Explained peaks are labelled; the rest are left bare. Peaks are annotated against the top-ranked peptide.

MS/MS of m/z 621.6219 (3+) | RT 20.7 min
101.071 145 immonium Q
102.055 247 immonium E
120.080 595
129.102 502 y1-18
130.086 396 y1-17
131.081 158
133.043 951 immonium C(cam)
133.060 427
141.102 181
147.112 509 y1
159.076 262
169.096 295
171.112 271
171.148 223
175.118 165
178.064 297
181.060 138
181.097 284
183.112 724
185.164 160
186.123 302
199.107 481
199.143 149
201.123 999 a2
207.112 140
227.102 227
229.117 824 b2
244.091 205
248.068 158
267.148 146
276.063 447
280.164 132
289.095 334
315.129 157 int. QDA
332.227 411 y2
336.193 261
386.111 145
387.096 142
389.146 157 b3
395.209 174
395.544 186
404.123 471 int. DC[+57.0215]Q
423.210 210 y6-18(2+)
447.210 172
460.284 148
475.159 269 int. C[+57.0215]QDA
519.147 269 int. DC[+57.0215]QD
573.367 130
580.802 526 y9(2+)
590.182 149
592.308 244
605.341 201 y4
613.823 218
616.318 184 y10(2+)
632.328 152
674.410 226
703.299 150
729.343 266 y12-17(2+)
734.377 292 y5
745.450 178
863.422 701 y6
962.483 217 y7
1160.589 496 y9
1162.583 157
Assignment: IDC[+57.0215]QDAPTVEEC[+57.0215]IK[+57.0215]K
Match confidence: probable
Theoretical neutral mass: 1861.8550 Da | Error: -6.0 ppm | Bond coverage: 10 of 14 | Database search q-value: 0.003 | Neutral mass: 1861.844 Da | Residues whose order the peaks leave open: I1-D2, Q4-D5, P7-T8, C12-I13

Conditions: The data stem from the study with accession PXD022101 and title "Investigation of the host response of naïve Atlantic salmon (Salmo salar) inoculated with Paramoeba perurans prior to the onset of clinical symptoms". Species: Salmo salar. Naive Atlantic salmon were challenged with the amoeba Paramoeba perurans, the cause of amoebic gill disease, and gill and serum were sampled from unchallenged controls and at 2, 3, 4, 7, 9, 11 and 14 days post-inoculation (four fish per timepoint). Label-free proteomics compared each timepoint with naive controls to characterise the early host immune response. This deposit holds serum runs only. Experimental condition: material: blood serum. Enzyme used for proteolysis: trypsin. Note that the data were acquired on Q Exactive with HCD fragmentation.